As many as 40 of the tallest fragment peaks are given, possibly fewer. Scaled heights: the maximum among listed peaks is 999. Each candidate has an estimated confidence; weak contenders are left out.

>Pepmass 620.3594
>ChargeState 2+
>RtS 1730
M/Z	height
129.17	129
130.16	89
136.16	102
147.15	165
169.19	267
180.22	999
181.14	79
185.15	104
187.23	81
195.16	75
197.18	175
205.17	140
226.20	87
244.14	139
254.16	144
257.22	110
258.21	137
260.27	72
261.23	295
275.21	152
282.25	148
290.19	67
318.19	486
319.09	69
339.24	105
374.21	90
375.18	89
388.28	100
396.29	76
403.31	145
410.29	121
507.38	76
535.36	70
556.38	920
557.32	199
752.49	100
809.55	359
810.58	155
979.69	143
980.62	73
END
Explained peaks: 147.15 -> y1 +K; 275.21 -> y2 +Q; 388.28 -> y3 +I; 556.38 -> y5 +PA; 752.49 -> y7 +PV; 809.55 -> y8 +G; 979.69 -> y10 +GI; 261.23 -> b2 +IM(ox); 318.19 -> b3 +G; 129.17 -> y1-H2O; 257.22 -> y2-H2O; 258.21 -> y2-NH3; 244.14 -> b2-NH3; 290.19 -> a3; 403.31 -> a4; 557.32 -> y5 M+1; 810.58 -> y8 M+1; 980.62 -> y10 M+1
Call: IM(ox)GIGPVPAIQK (confidence 99%)
PTMs: oxidation on M2 | Theoretical neutral mass: 1238.7057 Da | Error: -1.2 ppm | Intensity explained: 54% | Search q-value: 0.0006 | Source protein: 3-ketoacyl-CoA thiolase, mitochondrial (408291, A0A7M7R2I6) | Organism: Apis mellifera | Precursor neutral mass: 1238.704 Da

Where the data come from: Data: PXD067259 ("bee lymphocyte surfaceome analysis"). Source organism: Apis mellifera. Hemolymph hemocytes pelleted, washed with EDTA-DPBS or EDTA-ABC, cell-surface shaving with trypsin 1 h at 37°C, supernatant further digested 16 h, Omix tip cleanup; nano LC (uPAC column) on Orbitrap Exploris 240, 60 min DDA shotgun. Peptides were generated by digestion with trypsin. The peptide ions were fragmented by HCD; the mass spectrometer was Orbitrap Exploris 240. Fragment tolerance: 0.5 m/z.